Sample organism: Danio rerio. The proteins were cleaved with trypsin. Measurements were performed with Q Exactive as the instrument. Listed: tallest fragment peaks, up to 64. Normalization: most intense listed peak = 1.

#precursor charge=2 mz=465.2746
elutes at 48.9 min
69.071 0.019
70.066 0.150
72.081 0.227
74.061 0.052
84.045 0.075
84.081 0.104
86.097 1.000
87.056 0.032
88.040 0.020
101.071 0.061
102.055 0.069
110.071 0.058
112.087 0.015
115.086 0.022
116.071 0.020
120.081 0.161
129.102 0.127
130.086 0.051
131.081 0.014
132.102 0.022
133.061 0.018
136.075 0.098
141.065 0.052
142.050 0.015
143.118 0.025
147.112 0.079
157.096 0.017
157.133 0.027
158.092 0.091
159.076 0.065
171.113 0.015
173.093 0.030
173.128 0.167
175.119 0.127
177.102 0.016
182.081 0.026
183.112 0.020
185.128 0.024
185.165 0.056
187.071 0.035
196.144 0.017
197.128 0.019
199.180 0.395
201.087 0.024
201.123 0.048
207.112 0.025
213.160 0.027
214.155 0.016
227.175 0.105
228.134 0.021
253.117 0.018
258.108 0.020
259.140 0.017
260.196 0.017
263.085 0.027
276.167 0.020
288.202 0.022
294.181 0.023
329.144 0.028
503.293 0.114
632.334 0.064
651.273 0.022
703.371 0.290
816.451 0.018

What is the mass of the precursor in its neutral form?
Subtract 1.00728 from the m/z and multiply the result by 2: 928.535 Da.

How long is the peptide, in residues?
Residue count: 9.

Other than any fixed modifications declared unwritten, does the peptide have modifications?
No reportable modification.

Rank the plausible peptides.
1. LIAEGAVTR (very strong)

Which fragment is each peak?
V immonium at 72.081, T immonium at 74.061, E-H2O immonium at 84.045, L/I immonium at 86.097, E immonium at 102.055, R-NH3 immonium at 112.087, int. AV-CO at 143.118, int. IA-CO at 157.133, y1-NH3 at 158.092, int. EG-CO at 159.076, int. AV at 171.113, int. AE-CO at 173.093, int. VT-CO at 173.128, y1 at 175.119, int. VT-H2O at 183.112, int. IA at 185.128, int. EG at 187.071, a2 at 199.180, int. AE at 201.087, int. VT at 201.123, b2 at 227.175, int. GAV at 228.134, int. AEG at 258.108, y2-NH3 at 259.140, y2 at 276.167, int. AEGA at 329.144, y5 at 503.293, y6 at 632.334, y7 at 703.371, y8 at 816.451